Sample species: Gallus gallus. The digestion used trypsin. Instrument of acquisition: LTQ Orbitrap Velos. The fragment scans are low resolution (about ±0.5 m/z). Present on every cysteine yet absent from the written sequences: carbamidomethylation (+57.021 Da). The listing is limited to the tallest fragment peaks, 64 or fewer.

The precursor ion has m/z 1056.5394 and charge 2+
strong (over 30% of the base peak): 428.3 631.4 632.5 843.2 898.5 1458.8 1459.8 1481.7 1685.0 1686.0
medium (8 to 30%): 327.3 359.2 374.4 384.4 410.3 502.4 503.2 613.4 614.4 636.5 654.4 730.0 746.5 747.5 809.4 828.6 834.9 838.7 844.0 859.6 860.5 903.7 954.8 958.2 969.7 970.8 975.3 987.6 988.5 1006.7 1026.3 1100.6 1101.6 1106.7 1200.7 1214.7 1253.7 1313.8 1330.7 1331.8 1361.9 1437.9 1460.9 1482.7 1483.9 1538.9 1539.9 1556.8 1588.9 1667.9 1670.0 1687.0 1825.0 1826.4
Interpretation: TPTQPEPFNLQIDERGAAK
Conf.: very high
Competing matches: none close
Precursor mass error: -0.2 ppm; Share of listed intensity explained: 62%; Cleavages seen: 10 of 18; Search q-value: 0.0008; Precursor neutral mass: 2111.064 Da
Peak identities:
y5: 502.4
y6 +E: 631.4
y7 +D: 746.5
y8 +I: 859.6
y9 +Q: 987.6
y10 +L: 1100.6
y11 +N: 1214.7
y12 +F: 1361.9
y13 +P: 1458.8
y13^2: 730.0
y15 +PE: 1685.0
y15^2: 843.2
b4: 428.3
b6 +PE: 654.4
b8 +PF: 898.5
b11 +NLQ: 1253.7
b13 +ID: 1481.7
y6-18: 613.4
y15-17: 1667.9
b4-18: 410.3
b6-18: 636.5
y6+i: 632.5
y9+i: 988.5
y10+i: 1101.6
y13+i: 1459.8
b13+i: 1482.7
y15+i: 1686.0